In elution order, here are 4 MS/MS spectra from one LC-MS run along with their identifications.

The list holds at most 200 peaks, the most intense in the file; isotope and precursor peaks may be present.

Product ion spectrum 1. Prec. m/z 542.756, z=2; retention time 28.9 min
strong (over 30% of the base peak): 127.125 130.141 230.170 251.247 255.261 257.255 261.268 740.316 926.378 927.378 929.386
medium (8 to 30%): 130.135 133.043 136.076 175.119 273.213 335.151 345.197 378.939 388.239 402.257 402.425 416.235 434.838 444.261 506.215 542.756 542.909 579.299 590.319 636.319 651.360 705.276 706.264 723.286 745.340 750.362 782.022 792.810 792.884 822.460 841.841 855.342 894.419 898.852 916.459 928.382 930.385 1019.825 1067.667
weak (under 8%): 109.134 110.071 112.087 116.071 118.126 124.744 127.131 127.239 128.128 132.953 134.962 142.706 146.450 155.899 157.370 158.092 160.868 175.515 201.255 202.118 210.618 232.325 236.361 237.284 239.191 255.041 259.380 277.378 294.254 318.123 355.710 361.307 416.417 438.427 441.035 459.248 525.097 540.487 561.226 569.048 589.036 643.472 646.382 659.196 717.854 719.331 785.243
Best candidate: (tmt)-DAYGNC(cam)R [98%]
Cleavages seen: 6 of 6; Residues whose order the peaks leave open: none
Matched peaks: [(740.316, "y6"), (130.141, "reporter ion"), (127.125, "reporter ion"), (230.170, "tag ion"), (579.299, "b3"), (345.197, "b1"), (416.235, "b2"), (636.319, "b4"), (175.119, "y1"), (136.076, "Y immonium"), (750.362, "b5"), (388.239, "a2"), (335.151, "y2"), (133.043, "C(cam) immonium"), (506.215, "y4"), (130.135, "reporter ion"), (723.286, "y6-NH3"), (542.756, "p^2"), (127.131, "reporter ion"), (158.092, "y1-NH3"), (318.123, "y2-NH3"), (112.087, "R-NH3 immonium"), (128.128, "reporter ion")]

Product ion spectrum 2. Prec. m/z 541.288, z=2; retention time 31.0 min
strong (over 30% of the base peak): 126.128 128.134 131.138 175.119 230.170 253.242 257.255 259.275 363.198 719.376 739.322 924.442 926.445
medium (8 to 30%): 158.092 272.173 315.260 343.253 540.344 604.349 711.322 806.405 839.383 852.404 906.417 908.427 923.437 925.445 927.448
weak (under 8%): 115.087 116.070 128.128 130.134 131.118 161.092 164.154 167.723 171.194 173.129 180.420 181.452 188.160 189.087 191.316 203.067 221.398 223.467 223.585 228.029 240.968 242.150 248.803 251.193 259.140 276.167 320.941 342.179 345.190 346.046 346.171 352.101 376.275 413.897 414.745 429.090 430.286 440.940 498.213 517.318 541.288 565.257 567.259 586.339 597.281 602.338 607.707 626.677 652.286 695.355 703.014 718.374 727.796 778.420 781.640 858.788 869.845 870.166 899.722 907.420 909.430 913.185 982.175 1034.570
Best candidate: (tmt)-ISSSDSTR [99%]
Cleavages seen: 7 of 7; Residues whose order the peaks leave open: none
Matched peaks: [(719.376, "b5"), (126.128, "reporter ion"), (128.134, "reporter ion"), (230.170, "tag ion"), (131.138, "reporter ion"), (175.119, "y1"), (739.322, "y7"), (363.198, "y3"), (806.405, "b6"), (315.260, "a1"), (158.092, "y1-NH3"), (343.253, "b1"), (604.349, "b4"), (259.140, "y2-NH3"), (517.318, "b3"), (586.339, "b4-H2O"), (128.128, "reporter ion"), (276.167, "y2"), (565.257, "y5"), (345.190, "y3-H2O"), (541.288, "p^2"), (130.134, "reporter ion"), (652.286, "y6"), (346.171, "y3-NH3"), (430.286, "b2")]

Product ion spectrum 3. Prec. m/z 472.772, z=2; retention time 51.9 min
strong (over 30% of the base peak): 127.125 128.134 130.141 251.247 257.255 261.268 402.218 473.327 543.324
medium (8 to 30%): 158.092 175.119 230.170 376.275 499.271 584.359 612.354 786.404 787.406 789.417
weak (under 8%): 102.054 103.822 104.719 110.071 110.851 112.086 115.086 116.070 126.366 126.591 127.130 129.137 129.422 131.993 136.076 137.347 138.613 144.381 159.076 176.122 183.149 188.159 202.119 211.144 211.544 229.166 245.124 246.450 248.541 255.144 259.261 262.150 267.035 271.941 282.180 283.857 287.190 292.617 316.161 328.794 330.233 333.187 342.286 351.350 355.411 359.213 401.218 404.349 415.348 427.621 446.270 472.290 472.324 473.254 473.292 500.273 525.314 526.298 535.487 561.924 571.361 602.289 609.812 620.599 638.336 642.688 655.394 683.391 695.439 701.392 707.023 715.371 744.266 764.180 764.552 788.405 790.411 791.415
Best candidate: (tmt)-GDPLASR [99%]
Cleavages seen: 6 of 6; Residues whose order the peaks leave open: none
Matched peaks: [(543.324, "y5"), (402.218, "b2"), (130.141, "reporter ion"), (128.134, "reporter ion"), (127.125, "reporter ion"), (230.170, "tag ion"), (175.119, "y1"), (612.354, "b4"), (499.271, "b3"), (584.359, "a4"), (158.092, "y1-NH3"), (525.314, "y5-H2O"), (683.391, "b5"), (183.149, "internal-PL-CO"), (526.298, "y5-NH3"), (245.124, "y2-NH3"), (211.144, "internal-PL"), (316.161, "y3-NH3"), (112.086, "R-NH3 immonium"), (282.180, "internal-PLA"), (446.270, "y4"), (262.150, "y2"), (287.190, "b1"), (127.130, "reporter ion"), (655.394, "a5"), (333.187, "y3"), (159.076, "internal-AS"), (129.137, "reporter ion"), (500.273, "b3 M+1"), (176.122, "y1 M+1")]

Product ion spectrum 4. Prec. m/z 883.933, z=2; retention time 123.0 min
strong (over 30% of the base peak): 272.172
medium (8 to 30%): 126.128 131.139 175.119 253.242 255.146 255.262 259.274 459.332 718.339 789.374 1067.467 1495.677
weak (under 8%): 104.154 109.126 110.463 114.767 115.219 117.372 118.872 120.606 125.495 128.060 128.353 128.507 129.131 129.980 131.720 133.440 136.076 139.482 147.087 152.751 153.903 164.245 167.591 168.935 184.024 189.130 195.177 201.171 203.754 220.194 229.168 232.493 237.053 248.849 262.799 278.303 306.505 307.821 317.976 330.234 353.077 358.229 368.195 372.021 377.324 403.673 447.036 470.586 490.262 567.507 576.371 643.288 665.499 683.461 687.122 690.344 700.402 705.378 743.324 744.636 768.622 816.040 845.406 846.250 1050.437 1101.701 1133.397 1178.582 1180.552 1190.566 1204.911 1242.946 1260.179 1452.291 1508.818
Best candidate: (tmt)-QC(cam)AEAYDILSDPR [99%]
Cleavages seen: 8 of 12; Residues whose order the peaks leave open: C2-A3, Y6-D7, L9-D11
Matched peaks: [(272.172, "y2"), (1067.467, "b7"), (175.119, "y1"), (126.128, "reporter ion"), (131.139, "reporter ion"), (718.339, "b4"), (789.374, "b5"), (255.146, "y2-NH3"), (129.131, "reporter ion"), (1180.552, "b8"), (1050.437, "b7-NH3"), (690.344, "a4"), (330.234, "a1"), (1178.582, "y10"), (700.402, "y6"), (136.076, "Y immonium"), (358.229, "b1"), (490.262, "a2")]

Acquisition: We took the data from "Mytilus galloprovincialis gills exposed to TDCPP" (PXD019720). Sample origin: Mytilus galloprovincialis. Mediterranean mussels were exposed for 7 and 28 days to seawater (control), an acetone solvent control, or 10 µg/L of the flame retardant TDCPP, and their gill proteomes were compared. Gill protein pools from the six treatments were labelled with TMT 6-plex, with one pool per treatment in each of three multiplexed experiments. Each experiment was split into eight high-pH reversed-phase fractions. Sample details: run type: fraction series; material: gills; mixed conditions: control, solvent control (acetone) and TDCPP 10 µg/L at 7 and 28 days; extract: high pH reversed-phase peptide fraction; fraction: fraction 2. Proteolysis: trypsin. The instrument used was LTQ Orbitrap Elite.